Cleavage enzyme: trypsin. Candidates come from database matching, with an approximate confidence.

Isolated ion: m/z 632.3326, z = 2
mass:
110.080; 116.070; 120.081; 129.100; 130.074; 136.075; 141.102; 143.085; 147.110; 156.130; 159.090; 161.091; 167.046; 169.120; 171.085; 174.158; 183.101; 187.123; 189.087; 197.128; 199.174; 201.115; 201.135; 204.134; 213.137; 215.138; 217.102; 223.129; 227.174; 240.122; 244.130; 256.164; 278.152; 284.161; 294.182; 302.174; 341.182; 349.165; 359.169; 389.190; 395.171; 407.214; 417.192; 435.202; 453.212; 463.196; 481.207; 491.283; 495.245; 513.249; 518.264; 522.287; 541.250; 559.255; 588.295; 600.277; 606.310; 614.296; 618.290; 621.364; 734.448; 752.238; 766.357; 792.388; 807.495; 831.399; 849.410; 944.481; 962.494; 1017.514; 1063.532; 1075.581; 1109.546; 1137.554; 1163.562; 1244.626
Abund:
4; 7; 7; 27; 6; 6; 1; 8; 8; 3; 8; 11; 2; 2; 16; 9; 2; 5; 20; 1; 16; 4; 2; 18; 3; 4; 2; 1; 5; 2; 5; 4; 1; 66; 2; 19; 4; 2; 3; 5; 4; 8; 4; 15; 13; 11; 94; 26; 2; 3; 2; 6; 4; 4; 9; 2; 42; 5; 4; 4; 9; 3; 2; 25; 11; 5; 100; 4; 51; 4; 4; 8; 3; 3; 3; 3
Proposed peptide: STIIGWN(+0.98)STVGK
Confidence in the match: 0.99
Could also be: none close
Modified residues: deamidation on N7 | Chemical formula: C56H90N14O19 | Precursor error: -0.0 ppm | Share of listed intensity explained: 51% | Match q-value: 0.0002 | Order not shown by the fragments: S1-T2, S8-V10, G11-K12
Assigned peaks: {"W immonium": 159.09, "a2": 161.09, "b2": 189.09, "int TI-H2O": 197.13, "y2": 204.13, "int TI": 215.14, "int II": 227.17, "b3-H2O": 284.16, "b3": 302.17, "y5": 491.28, "y6-H2O": 588.30, "y6": 606.31, "y7": 792.39, "y8-H2O": 831.40, "y8": 849.41, "y9-H2O": 944.48, "y9": 962.49, "y10": 1075.58}